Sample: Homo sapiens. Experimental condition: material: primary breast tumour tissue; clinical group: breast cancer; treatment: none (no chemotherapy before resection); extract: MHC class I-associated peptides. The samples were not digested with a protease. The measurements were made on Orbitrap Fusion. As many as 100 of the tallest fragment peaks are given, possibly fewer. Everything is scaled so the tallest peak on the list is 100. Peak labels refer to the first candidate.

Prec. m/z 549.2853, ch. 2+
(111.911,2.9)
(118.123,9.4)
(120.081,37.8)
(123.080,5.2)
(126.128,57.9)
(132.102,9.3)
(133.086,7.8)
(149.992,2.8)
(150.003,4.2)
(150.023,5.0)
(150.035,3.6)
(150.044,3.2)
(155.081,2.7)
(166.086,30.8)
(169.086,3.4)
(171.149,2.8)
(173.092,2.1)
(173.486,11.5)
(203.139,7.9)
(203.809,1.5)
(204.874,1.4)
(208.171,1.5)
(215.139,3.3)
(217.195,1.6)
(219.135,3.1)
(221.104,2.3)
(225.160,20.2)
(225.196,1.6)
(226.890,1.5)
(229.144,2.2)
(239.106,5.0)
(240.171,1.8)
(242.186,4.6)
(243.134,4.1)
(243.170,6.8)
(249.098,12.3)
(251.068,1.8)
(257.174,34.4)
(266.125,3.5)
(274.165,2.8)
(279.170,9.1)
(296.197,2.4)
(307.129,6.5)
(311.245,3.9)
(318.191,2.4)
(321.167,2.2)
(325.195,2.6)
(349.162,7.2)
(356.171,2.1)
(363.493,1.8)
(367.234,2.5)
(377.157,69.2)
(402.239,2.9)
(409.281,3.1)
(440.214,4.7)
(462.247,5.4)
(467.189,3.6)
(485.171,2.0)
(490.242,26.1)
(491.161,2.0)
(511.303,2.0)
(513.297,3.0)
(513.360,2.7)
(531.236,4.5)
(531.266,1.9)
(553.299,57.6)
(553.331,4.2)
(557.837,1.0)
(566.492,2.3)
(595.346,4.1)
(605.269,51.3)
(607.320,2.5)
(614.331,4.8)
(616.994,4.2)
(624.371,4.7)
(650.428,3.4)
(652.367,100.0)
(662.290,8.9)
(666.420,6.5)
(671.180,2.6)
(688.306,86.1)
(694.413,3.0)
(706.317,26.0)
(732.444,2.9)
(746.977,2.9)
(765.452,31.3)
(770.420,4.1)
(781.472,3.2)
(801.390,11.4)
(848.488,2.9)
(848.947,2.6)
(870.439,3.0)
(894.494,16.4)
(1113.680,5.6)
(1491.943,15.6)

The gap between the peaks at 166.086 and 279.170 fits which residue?
The residue matching the gap of 113.084 is leucine or isoleucine (L/I), residue mass 113.084.

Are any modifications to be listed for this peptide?
Yes - cyclisation to pyroglutamate on the N-terminus.

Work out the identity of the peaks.
* 120.081 = immonium F
* 166.086 = y1
* 221.104 = a2
* 249.098 = b2
* 279.170 = y2
* 349.162 = a3
* 377.157 = b3
* 462.247 = a4
* 490.242 = b4
* 605.269 = b5
* 688.306 = b6-H2O
* 706.317 = b6
* 801.390 = b7-H2O

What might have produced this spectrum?
[Gln->pyro-Glu]-QHQLDTILF
Match confidence: 0.99

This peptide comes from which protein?
E3 ubiquitin-protein ligase RNF213 (RNF213, Q63HN8), residues 2477 to 2485.

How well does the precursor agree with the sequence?
From the calculated m/z, 549.2849, an error of +0.7 ppm follows.

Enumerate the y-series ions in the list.
y1 and y2.

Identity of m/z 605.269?
Ion b5 is the peak at m/z 605.269: the first 5 residues (QHQLD), charge 1+.